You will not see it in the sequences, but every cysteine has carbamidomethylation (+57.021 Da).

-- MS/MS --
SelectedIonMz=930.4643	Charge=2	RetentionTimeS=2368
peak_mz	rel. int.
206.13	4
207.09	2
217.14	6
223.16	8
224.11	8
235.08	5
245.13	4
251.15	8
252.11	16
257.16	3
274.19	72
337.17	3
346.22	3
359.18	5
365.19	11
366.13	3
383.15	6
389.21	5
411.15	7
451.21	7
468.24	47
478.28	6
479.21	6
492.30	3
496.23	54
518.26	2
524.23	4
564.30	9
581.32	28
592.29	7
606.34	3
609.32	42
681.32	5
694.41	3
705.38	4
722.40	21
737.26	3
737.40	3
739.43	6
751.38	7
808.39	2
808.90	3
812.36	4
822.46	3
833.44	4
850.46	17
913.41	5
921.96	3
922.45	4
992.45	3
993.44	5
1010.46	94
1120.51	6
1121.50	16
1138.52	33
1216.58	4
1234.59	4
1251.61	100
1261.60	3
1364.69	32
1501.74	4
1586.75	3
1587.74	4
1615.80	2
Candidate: LMNHILQPTMYEDVR - 99%
Mods: none
Molecular formula: C81H130N22O24S2
Theoretical neutral mass: 1858.9070 Da
Precursor mass error: +3.8 ppm
Share of listed intensity explained: 91%
Bonds covered: 12 of 14
From protein: Basic juvenile hormone-suppressible protein 1 (LOC113509921, A0A6J1WF64)
Neutral mass: 1858.914 Da
Residues whose order the peaks leave open: L1-M2, V14-R15
Identified fragments:
y2: 274.19
y3: 389.21
y4: 518.26
y5: 681.32
y6: 812.36
y7: 913.41
y8: 1010.46
y9: 1138.52
y10: 1251.61
y11: 1364.69
y12: 1501.74
y12 2+: 751.38
y13: 1615.80
y13 2+: 808.39
b2: 245.13
b3: 359.18
b4: 496.23
b5: 609.32
b6: 722.40
b7: 850.46
b13: 1586.75
y2-NH3: 257.16
y8-H2O: 992.45
y8-NH3: 993.44
y9-H2O: 1120.51
y9-NH3: 1121.50
y10-NH3: 1234.59
b4-NH3: 479.21
b5-NH3: 592.29
b6-NH3: 705.38
b7-NH3: 833.44
a2: 217.14
a4: 468.24
a5: 581.32
a6: 694.41
a7: 822.46
internal HI-CO: 223.16
internal NH-CO: 224.11
internal HI: 251.15
internal NH: 252.11
internal NHI: 365.19
internal MNH: 383.15
internal NHIL: 478.28
internal HILQ: 492.30
y13 2+ M+1: 808.90
b13 M+1: 1587.74

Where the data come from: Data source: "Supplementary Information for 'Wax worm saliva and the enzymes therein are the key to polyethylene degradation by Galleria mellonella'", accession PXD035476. Species sampled: Galleria mellonella. Recorded for this sample: material: saliva; time: larva; medium: beeswax. Protease used: trypsin. Instrument | Q Exactive HF.